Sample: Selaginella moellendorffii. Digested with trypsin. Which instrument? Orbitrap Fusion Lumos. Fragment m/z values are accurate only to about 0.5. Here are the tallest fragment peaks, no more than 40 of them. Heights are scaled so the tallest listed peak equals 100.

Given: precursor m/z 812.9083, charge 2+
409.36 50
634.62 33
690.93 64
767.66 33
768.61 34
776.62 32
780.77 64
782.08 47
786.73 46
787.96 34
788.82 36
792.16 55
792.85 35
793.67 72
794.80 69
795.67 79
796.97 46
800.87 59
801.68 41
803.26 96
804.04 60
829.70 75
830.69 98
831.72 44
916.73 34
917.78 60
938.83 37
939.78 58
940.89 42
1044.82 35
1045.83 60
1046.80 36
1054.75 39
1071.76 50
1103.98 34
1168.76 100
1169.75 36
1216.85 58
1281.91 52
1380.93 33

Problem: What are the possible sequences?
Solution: MIVLNDGNM[Oxidation]VIFDK, probability 99%

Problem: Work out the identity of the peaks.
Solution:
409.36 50 y3
634.62 33 ?
690.93 64 ?
767.66 33 ?
768.61 34 y6
776.62 32 ?
780.77 64 ?
782.08 47 ?
786.73 46 ?
787.96 34 ?
788.82 36 ?
792.16 55 ?
792.85 35 ?
793.67 72 ?
794.80 69 ?
795.67 79 ?
796.97 46 ?
800.87 59 ?
801.68 41 ?
803.26 96 ?
804.04 60 ?
829.70 75 ?
830.69 98 ?
831.72 44 ?
916.73 34 ?
917.78 60 ?
938.83 37 ?
939.78 58 y8
940.89 42 y8 M+1
1044.82 35 ?
1045.83 60 ?
1046.80 36 ?
1054.75 39 y9
1071.76 50 ?
1103.98 34 ?
1168.76 100 y10
1169.75 36 y10 M+1
1216.85 58 b11
1281.91 52 y11
1380.93 33 y12

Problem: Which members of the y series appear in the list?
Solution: y3, y6, y8, y9, y10, y11 and y12.

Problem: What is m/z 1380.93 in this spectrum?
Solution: At m/z 1380.93 the ion is y12, which denotes the last 12 residues (VLNDGNMVIFDK), charge 1+.

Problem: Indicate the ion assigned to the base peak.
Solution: At m/z 1168.76: y10, corresponding to the last 10 residues (NDGNMVIFDK), charge 1+.

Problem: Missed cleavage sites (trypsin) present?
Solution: Zero missed sites.